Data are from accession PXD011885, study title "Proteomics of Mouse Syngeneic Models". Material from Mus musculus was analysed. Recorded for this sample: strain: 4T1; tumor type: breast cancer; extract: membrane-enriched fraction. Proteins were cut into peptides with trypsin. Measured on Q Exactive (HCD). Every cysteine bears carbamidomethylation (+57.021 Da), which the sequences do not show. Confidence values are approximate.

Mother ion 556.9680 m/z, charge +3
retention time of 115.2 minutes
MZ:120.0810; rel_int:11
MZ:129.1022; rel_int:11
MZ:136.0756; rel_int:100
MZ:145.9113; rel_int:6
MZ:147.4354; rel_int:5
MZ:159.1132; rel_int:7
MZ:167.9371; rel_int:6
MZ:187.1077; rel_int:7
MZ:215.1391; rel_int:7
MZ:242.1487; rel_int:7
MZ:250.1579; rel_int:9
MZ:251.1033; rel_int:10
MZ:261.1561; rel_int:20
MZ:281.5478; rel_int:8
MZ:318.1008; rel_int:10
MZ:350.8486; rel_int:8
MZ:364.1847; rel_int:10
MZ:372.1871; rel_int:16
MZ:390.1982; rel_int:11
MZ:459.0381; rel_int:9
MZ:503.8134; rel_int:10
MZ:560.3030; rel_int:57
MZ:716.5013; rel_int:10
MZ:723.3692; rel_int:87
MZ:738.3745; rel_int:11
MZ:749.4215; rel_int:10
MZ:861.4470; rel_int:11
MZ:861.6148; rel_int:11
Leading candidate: VSYLLQEIYGIENK (90%)
Modified residues: none; Formula: C77H121N17O24; Theoretical neutral mass: 1667.8770 Da; Precursor mass error: +3.1 ppm; Measured neutral mass: 1667.882 Da
Peaks accounted for: 261.1561: y2 +NK | 390.1982: y3 +E | 560.3030: y5 +GI | 723.3692: y6 +Y | 187.1077: b2 +VS | 129.1022: y1-18 | 372.1871: y3-18 | 159.1132: a2 | 242.1487: internal-LQ | 251.1033: internal-SY | 364.1847: internal-SYL | 136.0756: Y immonium